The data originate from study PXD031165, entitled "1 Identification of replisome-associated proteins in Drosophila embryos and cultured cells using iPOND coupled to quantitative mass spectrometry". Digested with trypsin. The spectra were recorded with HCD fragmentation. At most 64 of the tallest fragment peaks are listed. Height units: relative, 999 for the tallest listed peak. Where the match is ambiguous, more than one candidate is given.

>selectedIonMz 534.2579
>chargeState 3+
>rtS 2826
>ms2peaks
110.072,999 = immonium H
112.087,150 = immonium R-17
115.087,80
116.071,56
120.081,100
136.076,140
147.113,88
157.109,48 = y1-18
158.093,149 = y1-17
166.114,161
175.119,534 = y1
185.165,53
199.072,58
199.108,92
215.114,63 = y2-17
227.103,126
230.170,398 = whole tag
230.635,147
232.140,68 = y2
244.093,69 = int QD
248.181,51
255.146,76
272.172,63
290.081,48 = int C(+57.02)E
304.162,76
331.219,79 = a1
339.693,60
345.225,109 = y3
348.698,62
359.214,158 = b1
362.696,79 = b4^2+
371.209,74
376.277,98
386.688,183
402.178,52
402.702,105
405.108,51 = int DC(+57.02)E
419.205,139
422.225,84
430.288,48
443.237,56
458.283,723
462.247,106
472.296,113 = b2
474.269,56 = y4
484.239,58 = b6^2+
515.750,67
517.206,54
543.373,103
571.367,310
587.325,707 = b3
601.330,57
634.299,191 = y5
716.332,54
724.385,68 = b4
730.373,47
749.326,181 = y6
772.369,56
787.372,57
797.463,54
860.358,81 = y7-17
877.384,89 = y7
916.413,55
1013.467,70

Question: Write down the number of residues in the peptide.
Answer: Residues: 11.

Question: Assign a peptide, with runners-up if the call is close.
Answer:
- (+229.16)-ELDHQDC(+57.02)ELGR	99%